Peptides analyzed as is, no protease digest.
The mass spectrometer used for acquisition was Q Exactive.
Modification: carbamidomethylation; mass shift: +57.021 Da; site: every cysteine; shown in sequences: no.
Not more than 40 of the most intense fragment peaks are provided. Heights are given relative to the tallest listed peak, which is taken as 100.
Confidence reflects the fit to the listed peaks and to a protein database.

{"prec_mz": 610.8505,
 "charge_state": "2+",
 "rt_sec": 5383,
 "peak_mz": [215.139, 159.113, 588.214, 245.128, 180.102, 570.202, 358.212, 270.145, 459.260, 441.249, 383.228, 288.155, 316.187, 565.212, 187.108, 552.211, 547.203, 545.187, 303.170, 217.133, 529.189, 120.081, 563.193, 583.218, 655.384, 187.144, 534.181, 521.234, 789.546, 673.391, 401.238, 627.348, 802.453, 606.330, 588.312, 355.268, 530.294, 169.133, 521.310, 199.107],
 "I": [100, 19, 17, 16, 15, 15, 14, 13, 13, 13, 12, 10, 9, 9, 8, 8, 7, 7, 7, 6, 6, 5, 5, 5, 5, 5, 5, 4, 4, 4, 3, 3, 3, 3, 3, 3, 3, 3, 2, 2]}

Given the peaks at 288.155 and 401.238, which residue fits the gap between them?
Delta = 113.083; match: leucine or isoleucine (L/I) (residue mass 113.084).

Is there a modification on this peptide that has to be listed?
None to report.

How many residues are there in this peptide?
Peptide length = 11 residues.

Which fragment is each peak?
120.081 → immonium F
159.113 → a2
187.108 → b2
199.107 → internal TP
215.139 → y2
217.133 → internal FP-CO
245.128 → internal FP
270.145 → b3-H2O
288.155 → b3
316.187 → y3
358.212 → internal LFP
383.228 → b4-H2O
401.238 → b4
459.260 → internal TLFP
530.294 → b5-H2O
627.348 → b6-H2O
655.384 → y6-H2O
673.391 → y6
802.453 → y7-H2O

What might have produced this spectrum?
SVTLFPFLTPV (99%)

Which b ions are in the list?
b2, b3 and b4.

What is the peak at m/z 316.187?
m/z 316.187 is due to y3, that is, the last 3 residues (TPV), charge 1+.